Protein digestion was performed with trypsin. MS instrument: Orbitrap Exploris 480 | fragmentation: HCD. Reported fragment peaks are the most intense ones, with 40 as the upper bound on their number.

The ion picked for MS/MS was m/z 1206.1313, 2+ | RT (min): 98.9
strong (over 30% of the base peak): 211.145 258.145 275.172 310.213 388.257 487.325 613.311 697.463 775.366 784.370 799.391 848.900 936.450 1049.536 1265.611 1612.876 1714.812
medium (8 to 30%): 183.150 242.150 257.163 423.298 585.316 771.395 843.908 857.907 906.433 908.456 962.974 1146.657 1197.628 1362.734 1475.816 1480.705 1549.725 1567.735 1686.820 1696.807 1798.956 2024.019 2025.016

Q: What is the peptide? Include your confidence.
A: LNTFHWHITDSQSFPLVLQK
Confidence: 0.99

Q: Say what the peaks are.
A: 275.172 [y2]; 388.257 [y3]; 487.325 [y4]; 697.463 [y6]; 1146.657 [y10]; 1362.734 [y12]; 1475.816 [y13]; 1612.876 [y14]; 1798.956 [y15]; 613.311 [b5]; 799.391 [b6]; 936.450 [b7]; 1049.536 [b8]; 1265.611 [b10]; 1480.705 [b12]; 1567.735 [b13]; 784.370 [b13(2+)]; 1714.812 [b14]; 857.907 [b14(2+)]; 906.433 [b15(2+)]; 962.974 [b16(2+)]; 2024.019 [b17]; 257.163 [y2-H2O]; 258.145 [y2-NH3]; 1549.725 [b13-H2O]; 775.366 [b13-H2O(2+)]; 1696.807 [b14-H2O]; 848.900 [b14-H2O(2+)]; 585.316 [a5]; 771.395 [a6]; 908.456 [a7]; 1197.628 [precursor-NH3(2+)]; 183.150 [internal PL-CO]; 211.145 [internal PL]; 242.150 [internal LQ]; 310.213 [internal PLV]; 423.298 [internal PLVL]; 2025.016 [b17 M+1]

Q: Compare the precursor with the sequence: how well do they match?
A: The m/z should be 1206.1290 in theory, so the error is +1.9 ppm.

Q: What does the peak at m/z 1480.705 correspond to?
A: The peak at m/z 1480.705 comes from b12, that is, the first 12 residues (LNTFHWHITDSQ), charge 1+.

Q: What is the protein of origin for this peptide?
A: Chitooligosaccharidolytic beta-N-acetylglucosaminidase (P49010), residues 242 to 261; number of other genes with the same peptide: 1.

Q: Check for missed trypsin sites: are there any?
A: Missed sites: 0.